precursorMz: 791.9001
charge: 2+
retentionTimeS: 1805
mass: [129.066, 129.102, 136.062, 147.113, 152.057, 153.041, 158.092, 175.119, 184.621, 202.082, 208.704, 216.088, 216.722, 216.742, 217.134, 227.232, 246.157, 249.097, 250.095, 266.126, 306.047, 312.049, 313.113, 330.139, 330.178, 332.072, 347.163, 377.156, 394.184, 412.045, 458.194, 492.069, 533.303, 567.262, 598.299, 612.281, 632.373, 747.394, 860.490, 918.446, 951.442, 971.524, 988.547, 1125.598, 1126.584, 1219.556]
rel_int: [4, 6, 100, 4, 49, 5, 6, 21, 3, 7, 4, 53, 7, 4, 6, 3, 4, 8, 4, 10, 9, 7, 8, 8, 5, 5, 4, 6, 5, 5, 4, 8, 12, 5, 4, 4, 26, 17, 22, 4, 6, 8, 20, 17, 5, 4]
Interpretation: SNQQHQLDVSVTAR 0.99
Calculated mass: 1581.7859 Da
Precursor mass error: -0.2 ppm
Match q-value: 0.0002
Source protein: Glycosyl hydrolase (PMI0290, B4EUM5)
Position in protein: 436-449
Taxon: Proteus mirabilis
Termini: one end was not made by the enzyme
Peak identities: 158.092 is y1-NH3; 175.119 is y1; 202.082 is b2; 246.157 is y2; 313.113 is b3-NH3; 330.139 is b3; 330.178 is y3-NH3; 394.184 is internal QQH; 458.194 is b4; 533.303 is y5; 632.373 is y6; 747.394 is y7; 860.490 is y8; 951.442 is b8; 971.524 is y9-NH3; 988.547 is y9; 1125.598 is y10; 1219.556 is b11-NH3

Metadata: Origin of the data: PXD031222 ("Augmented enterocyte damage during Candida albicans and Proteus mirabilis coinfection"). The study's record names Candida albicans and Proteus mirabilis HI4320. Sample details: strain: HI4320; medium: KBM cell culture medium; treatment: none (unconditioned medium); time: 5 h. Peptides were generated by digestion with trypsin. MS used: Q Exactive HF.